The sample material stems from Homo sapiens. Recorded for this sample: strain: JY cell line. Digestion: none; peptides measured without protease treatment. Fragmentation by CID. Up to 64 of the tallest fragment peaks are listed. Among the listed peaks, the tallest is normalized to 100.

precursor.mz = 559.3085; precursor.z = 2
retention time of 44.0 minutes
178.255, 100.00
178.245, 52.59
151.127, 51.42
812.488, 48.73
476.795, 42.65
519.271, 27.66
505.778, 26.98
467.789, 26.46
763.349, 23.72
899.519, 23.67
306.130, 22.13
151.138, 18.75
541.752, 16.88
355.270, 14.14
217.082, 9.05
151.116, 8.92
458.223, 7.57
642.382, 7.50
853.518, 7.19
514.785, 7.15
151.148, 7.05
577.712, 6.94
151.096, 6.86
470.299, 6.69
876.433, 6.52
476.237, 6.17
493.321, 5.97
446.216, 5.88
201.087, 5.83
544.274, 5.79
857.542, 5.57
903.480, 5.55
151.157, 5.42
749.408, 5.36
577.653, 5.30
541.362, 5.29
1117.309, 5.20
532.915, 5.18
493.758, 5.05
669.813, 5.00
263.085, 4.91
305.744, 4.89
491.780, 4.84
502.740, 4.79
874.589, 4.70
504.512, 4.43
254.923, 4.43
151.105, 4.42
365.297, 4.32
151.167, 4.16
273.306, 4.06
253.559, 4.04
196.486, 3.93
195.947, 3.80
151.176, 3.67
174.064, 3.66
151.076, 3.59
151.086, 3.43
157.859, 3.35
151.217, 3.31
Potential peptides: {"KIIDTAGLSEA": 0.99}
Modifications: none
Formula: C48H84N12O18
Theoretical neutral mass: 1116.6027 Da
Precursor mass error: -0.2 ppm
Explained intensity: 28%
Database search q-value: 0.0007
From protein: E3 ubiquitin-protein ligase TRIM32 (TRIM32, Q13049)
Location: 84-94
Species: Homo sapiens
Ions assigned: 201.087 y2-H2O | 306.130 y3 | 355.270 b3 | 458.223 y5-H2O | 470.299 b4 | 476.237 y5 | 505.778 b10-H2O++ | 514.785 b10++ | 642.382 b6 | 763.349 y8 | 812.488 b8 | 876.433 y9 | 899.519 b9